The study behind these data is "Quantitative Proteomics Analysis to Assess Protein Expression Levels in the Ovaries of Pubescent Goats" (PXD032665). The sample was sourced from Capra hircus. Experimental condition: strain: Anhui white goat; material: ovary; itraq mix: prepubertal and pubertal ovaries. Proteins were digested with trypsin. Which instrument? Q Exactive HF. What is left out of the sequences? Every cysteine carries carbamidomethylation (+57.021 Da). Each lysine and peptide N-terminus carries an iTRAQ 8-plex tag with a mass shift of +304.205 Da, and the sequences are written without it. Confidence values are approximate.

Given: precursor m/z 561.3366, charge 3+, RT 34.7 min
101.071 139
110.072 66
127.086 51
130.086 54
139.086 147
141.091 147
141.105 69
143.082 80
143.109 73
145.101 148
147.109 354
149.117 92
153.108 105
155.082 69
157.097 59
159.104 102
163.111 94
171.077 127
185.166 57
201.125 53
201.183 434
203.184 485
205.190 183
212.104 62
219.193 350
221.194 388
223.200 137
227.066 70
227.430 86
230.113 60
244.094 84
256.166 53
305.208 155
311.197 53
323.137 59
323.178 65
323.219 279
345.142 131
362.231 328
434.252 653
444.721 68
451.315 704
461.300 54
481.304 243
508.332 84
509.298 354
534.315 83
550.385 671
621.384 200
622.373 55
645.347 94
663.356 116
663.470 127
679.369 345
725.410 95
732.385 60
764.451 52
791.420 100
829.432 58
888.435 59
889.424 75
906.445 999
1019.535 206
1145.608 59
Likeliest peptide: EQTQDLIVK (0.99)
Formula: C60[13C]14H128N18[15N]2O23
Calculated mass: 1680.9872 Da
Error: +0.5 ppm
Share of listed intensity explained: 37%
Bond coverage: 7 of 8
Taxon: Capra hircus
Measured neutral mass: 1680.988 Da
Peaks accounted for:
| m/z | ion |
|---|---|
| 101.071 | immonium Q |
| 345.142 | internal TQD |
| 434.252 | b1 |
| 451.315 | y1 |
| 534.315 | a2 |
| 550.385 | y2 |
| 645.347 | b3-H2O |
| 663.356 | b3 |
| 663.470 | y3 |
| 791.420 | b4 |
| 888.435 | b5-H2O |
| 889.424 | b5-NH3 |
| 906.445 | b5 |
| 1019.535 | b6 |